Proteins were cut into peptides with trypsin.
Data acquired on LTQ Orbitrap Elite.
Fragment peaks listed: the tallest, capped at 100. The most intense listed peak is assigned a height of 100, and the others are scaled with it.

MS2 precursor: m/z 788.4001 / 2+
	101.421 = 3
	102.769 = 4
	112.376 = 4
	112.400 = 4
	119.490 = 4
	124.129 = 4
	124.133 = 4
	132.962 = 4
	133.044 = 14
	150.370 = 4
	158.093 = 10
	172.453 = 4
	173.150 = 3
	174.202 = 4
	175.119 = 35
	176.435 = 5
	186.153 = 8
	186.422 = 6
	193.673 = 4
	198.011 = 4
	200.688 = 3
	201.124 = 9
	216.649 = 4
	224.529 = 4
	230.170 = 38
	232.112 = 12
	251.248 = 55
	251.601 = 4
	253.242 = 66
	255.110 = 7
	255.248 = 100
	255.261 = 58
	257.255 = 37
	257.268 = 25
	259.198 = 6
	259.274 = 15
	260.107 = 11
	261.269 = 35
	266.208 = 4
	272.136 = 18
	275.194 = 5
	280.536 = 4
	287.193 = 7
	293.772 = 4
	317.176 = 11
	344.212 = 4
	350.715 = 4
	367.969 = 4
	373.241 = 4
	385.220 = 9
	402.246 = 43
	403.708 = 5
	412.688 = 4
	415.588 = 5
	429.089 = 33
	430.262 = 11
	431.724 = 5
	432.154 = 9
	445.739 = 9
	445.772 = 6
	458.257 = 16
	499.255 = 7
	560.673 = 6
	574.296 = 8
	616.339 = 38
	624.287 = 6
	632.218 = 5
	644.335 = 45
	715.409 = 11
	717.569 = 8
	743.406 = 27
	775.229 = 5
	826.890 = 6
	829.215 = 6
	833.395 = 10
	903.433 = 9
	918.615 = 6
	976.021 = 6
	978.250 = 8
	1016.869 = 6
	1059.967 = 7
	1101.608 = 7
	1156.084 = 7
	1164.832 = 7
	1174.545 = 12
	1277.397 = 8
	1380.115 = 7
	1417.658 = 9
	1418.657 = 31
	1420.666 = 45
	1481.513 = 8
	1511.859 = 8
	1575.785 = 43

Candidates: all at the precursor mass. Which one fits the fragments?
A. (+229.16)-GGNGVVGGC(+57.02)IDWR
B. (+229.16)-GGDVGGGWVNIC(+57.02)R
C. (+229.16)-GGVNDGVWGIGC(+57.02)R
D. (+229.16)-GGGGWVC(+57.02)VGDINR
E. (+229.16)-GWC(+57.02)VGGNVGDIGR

Answer: D, (+229.16)-GGGGWVC(+57.02)VGDINR. Matched b and y ions: 4 for A, 3 for B, 3 for C, 11 for D and 3 for E.

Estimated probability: 0.99
Matched peaks:
| m/z | ion |
|---|---|
| 133.044 | imm(C(cam)) |
| 158.093 | y_1-NH3 |
| 175.119 | y_1 |
| 230.170 | whole tag |
| 259.198 | a_1 |
| 272.136 | y_2-NH3 |
| 287.193 | b_1 |
| 344.212 | b_2 |
| 373.241 | a_3 |
| 385.220 | y_3-NH3 |
| 402.246 | y_3 |
| 430.262 | a_4 |
| 432.154 | int C(+57.02)VGD |
| 458.257 | b_4 |
| 574.296 | y_5 |
| 616.339 | a_5 |
| 644.335 | b_5 |
| 715.409 | a_6 |
| 743.406 | b_6 |
| 833.395 | y_7 |
| 903.433 | b_7 |
| 1174.545 | b_10 |
| 1575.785 | precursor |